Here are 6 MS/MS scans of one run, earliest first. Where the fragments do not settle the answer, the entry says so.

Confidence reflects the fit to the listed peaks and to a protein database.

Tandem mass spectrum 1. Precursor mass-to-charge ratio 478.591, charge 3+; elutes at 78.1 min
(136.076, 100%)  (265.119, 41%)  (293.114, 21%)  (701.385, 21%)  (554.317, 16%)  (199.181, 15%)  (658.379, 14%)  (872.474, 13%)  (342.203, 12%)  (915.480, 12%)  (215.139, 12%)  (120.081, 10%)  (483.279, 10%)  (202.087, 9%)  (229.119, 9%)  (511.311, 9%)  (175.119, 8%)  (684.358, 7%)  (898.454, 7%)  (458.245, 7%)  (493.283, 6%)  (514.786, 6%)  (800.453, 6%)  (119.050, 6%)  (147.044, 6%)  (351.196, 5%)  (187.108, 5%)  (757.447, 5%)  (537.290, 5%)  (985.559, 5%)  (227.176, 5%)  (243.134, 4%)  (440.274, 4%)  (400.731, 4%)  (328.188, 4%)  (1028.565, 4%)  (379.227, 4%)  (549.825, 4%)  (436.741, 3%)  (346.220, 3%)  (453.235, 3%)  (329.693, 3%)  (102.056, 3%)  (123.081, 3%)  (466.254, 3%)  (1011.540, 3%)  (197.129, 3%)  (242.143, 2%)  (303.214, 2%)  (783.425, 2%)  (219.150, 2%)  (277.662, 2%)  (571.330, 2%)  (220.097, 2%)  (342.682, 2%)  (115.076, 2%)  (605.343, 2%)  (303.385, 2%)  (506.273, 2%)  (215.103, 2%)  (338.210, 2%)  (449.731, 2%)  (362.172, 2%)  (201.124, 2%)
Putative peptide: YEILDVFAHK(carb)R (confidence 0.90)
Monoisotopic mass: 1432.7463 Da
Matched intensity: 77%
Bonds covered: 9 of 10
Protein: Fructose-1,6-bisphosphate aldolase/phosphatase (fbp, A0A2L1C9W3)
Species: Methanococcus maripaludis
Fragment ions:
(136.076, 100%)(Imm-Y)  (265.119, 41%)(a(2))  (293.114, 21%)(b(2))  (701.385, 21%)(y(5))  (554.317, 16%)(y(4))  (199.181, 15%)(internal IL-CO)  (658.379, 14%)(unknown)  (872.474, 13%)(unknown)  (342.203, 12%)(internal ILD)  (915.480, 12%)(y(7))  (215.139, 12%)(internal EI-CO)  (120.081, 10%)(Imm-F)  (483.279, 10%)(y(3))  (202.087, 9%)(unknown)  (229.119, 9%)(internal LD)  (511.311, 9%)(unknown)  (175.119, 8%)(y(1))  (684.358, 7%)(y(5)-NH3)  (898.454, 7%)(y(7)-NH3)  (458.245, 7%)(y(7)++)  (493.283, 6%)(unknown)  (514.786, 6%)(y(8)++)  (800.453, 6%)(y(6))  (119.050, 6%)(unknown)  (147.044, 6%)(unknown)  (351.196, 5%)(y(5)++)  (187.108, 5%)(internal DV-CO)  (757.447, 5%)(unknown)  (537.290, 5%)(y(4)-NH3)  (985.559, 5%)(unknown)  (227.176, 5%)(internal IL)  (243.134, 4%)(internal EI)  (440.274, 4%)(unknown)  (400.731, 4%)(y(6)++)  (328.188, 4%)(internal LDV)  (1028.565, 4%)(y(8))  (379.227, 4%)(unknown)  (549.825, 4%)(unknown)  (436.741, 3%)(unknown)  (346.220, 3%)(y(2))  (453.235, 3%)(unknown)  (329.693, 3%)(unknown)  (102.056, 3%)(Imm-E)  (123.081, 3%)(unknown)  (466.254, 3%)(y(3)-NH3)  (1011.540, 3%)(y(8)-NH3)  (197.129, 3%)(unknown)  (242.143, 2%)(y(3)++)  (303.214, 2%)(unknown)  (783.425, 2%)(y(6)-NH3)  (219.150, 2%)(unknown)  (277.662, 2%)(y(4)++)  (571.330, 2%)(y(9)++)  (220.097, 2%)(unknown)  (342.682, 2%)(y(5)-NH3++)  (115.076, 2%)(unknown)  (605.343, 2%)(unknown)  (303.385, 2%)(unknown)  (506.273, 2%)(y(8)-NH3++)  (215.103, 2%)(internal DV)  (338.210, 2%)(unknown)  (449.731, 2%)(y(7)-NH3++)  (362.172, 2%)(internal DVF)  (201.124, 2%)(internal LD-CO)

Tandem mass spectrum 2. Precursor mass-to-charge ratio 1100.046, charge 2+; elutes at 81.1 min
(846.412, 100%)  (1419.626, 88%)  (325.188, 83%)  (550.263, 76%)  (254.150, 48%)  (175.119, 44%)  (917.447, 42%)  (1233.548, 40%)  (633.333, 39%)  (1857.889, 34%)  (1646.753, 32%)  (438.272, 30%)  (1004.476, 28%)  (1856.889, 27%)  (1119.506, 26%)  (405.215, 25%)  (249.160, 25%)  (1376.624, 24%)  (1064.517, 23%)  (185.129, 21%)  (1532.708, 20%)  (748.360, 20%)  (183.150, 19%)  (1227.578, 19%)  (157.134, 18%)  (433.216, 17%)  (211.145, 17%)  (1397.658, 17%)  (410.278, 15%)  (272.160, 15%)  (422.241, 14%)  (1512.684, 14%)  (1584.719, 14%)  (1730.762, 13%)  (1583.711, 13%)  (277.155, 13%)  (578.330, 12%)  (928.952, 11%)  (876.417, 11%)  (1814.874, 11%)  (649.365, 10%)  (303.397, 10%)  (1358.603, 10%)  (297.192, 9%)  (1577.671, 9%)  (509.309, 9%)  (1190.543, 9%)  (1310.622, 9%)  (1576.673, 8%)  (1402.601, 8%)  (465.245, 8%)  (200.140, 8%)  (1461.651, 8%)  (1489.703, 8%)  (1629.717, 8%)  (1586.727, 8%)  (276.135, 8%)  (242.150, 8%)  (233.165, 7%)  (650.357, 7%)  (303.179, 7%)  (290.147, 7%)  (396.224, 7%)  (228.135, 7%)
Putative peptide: none found

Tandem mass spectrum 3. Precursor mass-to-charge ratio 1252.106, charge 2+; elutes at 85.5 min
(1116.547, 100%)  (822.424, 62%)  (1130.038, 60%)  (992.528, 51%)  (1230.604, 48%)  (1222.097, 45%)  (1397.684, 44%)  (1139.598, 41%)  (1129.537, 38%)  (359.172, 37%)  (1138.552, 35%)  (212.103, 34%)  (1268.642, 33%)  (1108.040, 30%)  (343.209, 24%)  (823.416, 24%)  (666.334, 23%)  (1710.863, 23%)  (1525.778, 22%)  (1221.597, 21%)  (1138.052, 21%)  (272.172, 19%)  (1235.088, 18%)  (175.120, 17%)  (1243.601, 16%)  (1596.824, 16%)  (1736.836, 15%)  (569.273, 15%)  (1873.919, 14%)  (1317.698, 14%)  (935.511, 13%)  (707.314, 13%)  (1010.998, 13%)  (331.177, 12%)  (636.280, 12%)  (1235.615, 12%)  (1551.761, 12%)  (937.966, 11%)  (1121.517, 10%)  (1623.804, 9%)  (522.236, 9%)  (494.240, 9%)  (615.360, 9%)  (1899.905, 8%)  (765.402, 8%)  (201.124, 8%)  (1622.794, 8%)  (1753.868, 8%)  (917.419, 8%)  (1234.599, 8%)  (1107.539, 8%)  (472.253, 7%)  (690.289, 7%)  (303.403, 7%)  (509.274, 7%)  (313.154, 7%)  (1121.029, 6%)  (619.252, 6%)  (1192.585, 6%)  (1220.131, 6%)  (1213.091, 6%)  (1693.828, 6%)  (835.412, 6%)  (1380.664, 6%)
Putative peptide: unknown

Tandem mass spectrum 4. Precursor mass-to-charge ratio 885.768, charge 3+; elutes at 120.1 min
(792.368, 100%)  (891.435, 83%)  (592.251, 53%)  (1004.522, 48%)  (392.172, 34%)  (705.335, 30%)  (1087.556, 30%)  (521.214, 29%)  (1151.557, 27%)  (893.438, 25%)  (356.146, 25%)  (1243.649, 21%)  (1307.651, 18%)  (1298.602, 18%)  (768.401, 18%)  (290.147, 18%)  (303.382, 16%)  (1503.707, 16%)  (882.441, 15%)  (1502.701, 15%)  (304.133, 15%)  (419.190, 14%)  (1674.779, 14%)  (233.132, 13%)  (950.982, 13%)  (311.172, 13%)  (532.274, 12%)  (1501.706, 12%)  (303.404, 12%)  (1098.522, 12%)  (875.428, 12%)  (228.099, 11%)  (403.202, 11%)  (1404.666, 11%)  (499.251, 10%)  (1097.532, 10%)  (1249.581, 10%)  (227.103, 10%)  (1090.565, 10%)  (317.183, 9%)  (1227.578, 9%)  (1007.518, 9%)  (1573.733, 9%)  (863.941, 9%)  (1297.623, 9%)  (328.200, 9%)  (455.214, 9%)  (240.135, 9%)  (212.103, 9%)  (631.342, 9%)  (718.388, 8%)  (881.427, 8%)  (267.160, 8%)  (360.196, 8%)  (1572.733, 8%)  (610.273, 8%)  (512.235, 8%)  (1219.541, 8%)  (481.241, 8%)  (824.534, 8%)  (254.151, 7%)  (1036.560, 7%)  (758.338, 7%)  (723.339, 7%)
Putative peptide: STGVTAGFATPEEVGVM(ox)IVSLAEGC(cam)R at M+1 (confidence 0.90)
Monoisotopic mass: 2653.2728 Da
Matched intensity: 59%
Bonds covered: 11 of 25
Fragment ions:
(792.368, 100%)(y(7))  (891.435, 83%)(y(8))  (592.251, 53%)(y(5))  (1004.522, 48%)(y(9))  (392.172, 34%)(y(3))  (705.335, 30%)(y(6))  (1087.556, 30%)(y(10)-CH4SO)  (521.214, 29%)(y(4))  (1151.557, 27%)(y(10))  (893.438, 25%)(b(10))  (356.146, 25%)(internal PEE)  (1243.649, 21%)(y(12)-CH4SO)  (1307.651, 18%)(y(12))  (1298.602, 18%)(unknown)  (768.401, 18%)(unknown)  (290.147, 18%)(unknown)  (303.382, 16%)(unknown)  (1503.707, 16%)(unknown)  (882.441, 15%)(unknown)  (1502.701, 15%)(unknown)  (304.133, 15%)(internal GVM(ox))  (419.190, 14%)(unknown)  (1674.779, 14%)(unknown)  (233.132, 13%)(unknown)  (950.982, 13%)(unknown)  (311.172, 13%)(unknown)  (532.274, 12%)(unknown)  (1501.706, 12%)(unknown)  (303.404, 12%)(unknown)  (1098.522, 12%)(unknown)  (875.428, 12%)(b(10)-H2O)  (228.099, 11%)(b(3)-H2O)  (403.202, 11%)(internal VGVM(ox))  (1404.666, 11%)(b(15))  (499.251, 10%)(b(6)-H2O)  (1097.532, 10%)(unknown)  (1249.581, 10%)(unknown)  (227.103, 10%)(internal PE)  (1090.565, 10%)(unknown)  (317.183, 9%)(unknown)  (1227.578, 9%)(unknown)  (1007.518, 9%)(unknown)  (1573.733, 9%)(unknown)  (863.941, 9%)(unknown)  (1297.623, 9%)(unknown)  (328.200, 9%)(unknown)  (455.214, 9%)(internal PEEV)  (240.135, 9%)(unknown)  (212.103, 9%)(unknown)  (631.342, 9%)(unknown)  (718.388, 8%)(unknown)  (881.427, 8%)(y(16)++)  (267.160, 8%)(unknown)  (360.196, 8%)(internal VM(ox)I)  (1572.733, 8%)(unknown)  (610.273, 8%)(unknown)  (512.235, 8%)(internal PEEVG)  (1219.541, 8%)(unknown)  (481.241, 8%)(unknown)  (824.534, 8%)(unknown)  (254.151, 7%)(unknown)  (1036.560, 7%)(unknown)  (758.338, 7%)(unknown)  (723.339, 7%)(unknown)

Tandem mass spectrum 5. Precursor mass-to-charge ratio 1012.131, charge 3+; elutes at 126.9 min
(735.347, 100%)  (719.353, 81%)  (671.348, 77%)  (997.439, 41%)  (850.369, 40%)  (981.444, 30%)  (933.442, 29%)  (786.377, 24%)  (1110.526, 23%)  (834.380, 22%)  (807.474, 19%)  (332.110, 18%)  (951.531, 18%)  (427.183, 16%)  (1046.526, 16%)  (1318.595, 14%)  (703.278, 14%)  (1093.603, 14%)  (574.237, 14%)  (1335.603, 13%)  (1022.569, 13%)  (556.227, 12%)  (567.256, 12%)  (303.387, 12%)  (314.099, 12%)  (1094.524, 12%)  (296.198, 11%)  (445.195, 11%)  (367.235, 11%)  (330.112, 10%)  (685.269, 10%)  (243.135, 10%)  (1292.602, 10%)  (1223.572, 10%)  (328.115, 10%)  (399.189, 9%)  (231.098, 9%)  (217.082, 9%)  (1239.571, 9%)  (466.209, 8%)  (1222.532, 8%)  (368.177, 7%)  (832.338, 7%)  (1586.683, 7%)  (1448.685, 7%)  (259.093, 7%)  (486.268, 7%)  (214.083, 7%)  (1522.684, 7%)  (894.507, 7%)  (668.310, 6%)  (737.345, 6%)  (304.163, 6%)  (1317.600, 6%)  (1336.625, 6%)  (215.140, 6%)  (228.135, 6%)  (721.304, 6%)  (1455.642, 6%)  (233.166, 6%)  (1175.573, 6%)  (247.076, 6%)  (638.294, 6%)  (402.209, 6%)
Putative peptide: unassigned

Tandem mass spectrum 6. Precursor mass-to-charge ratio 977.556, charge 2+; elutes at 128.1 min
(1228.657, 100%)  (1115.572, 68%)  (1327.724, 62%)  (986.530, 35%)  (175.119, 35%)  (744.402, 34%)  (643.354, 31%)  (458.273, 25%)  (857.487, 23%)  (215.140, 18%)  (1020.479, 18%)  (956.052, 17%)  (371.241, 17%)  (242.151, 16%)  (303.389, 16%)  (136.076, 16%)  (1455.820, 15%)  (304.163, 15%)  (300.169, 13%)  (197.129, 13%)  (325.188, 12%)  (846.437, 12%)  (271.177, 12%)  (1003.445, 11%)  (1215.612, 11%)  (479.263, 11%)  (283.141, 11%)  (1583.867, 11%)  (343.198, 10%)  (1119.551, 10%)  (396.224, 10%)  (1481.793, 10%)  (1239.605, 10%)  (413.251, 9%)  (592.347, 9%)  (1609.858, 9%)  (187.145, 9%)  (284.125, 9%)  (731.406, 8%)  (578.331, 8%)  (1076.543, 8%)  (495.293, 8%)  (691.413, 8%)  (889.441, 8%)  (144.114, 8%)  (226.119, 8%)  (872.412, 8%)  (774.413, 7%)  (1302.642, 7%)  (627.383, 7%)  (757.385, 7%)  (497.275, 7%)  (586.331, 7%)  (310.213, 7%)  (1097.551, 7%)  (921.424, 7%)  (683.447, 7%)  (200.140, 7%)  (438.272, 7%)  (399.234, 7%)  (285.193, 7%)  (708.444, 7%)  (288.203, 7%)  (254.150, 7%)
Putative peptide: LTIGAK(carb)VIEELTGQSPVR (confidence 0.90)
Monoisotopic mass: 1953.0895 Da
Matched intensity: 62%
Bonds covered: 12 of 17
Protein: Large ribosomal subunit protein uL5 (rpl5, Q6LXE0)
Species: Methanococcus maripaludis
Fragment ions:
(1228.657, 100%)(y(11))  (1115.572, 68%)(y(10))  (1327.724, 62%)(y(12))  (986.530, 35%)(y(9))  (175.119, 35%)(y(1))  (744.402, 34%)(y(7))  (643.354, 31%)(y(6))  (458.273, 25%)(y(4))  (857.487, 23%)(y(8))  (215.140, 18%)(b(2))  (1020.479, 18%)(unknown)  (956.052, 17%)(unknown)  (371.241, 17%)(y(3))  (242.151, 16%)(internal IGA)  (303.389, 16%)(unknown)  (136.076, 16%)(unknown)  (1455.820, 15%)(unknown)  (304.163, 15%)(unknown)  (300.169, 13%)(internal GAK(carb))  (197.129, 13%)(b(2)-H2O)  (325.188, 12%)(unknown)  (846.437, 12%)(unknown)  (271.177, 12%)(internal K(carb)V)  (1003.445, 11%)(unknown)  (1215.612, 11%)(unknown)  (479.263, 11%)(unknown)  (283.141, 11%)(unknown)  (1583.867, 11%)(b(15))  (343.198, 10%)(internal TIGA)  (1119.551, 10%)(unknown)  (396.224, 10%)(unknown)  (1481.793, 10%)(y(13)-NH3)  (1239.605, 10%)(unknown)  (413.251, 9%)(internal IGAK(carb))  (592.347, 9%)(unknown)  (1609.858, 9%)(y(15)-NH3)  (187.145, 9%)(a(2))  (284.125, 9%)(unknown)  (731.406, 8%)(unknown)  (578.331, 8%)(unknown)  (1076.543, 8%)(unknown)  (495.293, 8%)(unknown)  (691.413, 8%)(unknown)  (889.441, 8%)(unknown)  (144.114, 8%)(unknown)  (226.119, 8%)(unknown)  (872.412, 8%)(unknown)  (774.413, 7%)(unknown)  (1302.642, 7%)(unknown)  (627.383, 7%)(b(6))  (757.385, 7%)(unknown)  (497.275, 7%)(unknown)  (586.331, 7%)(y(5))  (310.213, 7%)(b(3)-H2O)  (1097.551, 7%)(unknown)  (921.424, 7%)(unknown)  (683.447, 7%)(unknown)  (200.140, 7%)(unknown)  (438.272, 7%)(b(5)-H2O)  (399.234, 7%)(internal GAK(carb)V)  (285.193, 7%)(unknown)  (708.444, 7%)(b(7)-H2O)  (288.203, 7%)(unknown)  (254.150, 7%)(unknown)

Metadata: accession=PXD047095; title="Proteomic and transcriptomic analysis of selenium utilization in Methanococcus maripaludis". In terms of species, the sample is from Methanococcus maripaludis. The study asks which genes and proteins of the methanogenic archaeon Methanococcus maripaludis respond to selenium supply. Five replicate cultures grown with selenite (culture 0) were serially passaged eight times in selenium-free medium (cultures 1 to 8), and the proteome and transcriptome of selenium-adequate and selenium-depleted cells were compared. Selenium sources and putative transporter mutants were further tested with a reporter strain. Conditions of this sample: strain: JJ (DSM 2067); genome: CP026606; material: cells; medium: McSe medium. The protein sample was treated with trypsin for digestion. Peptides were fragmented with HCD and the spectra were recorded on Q Exactive.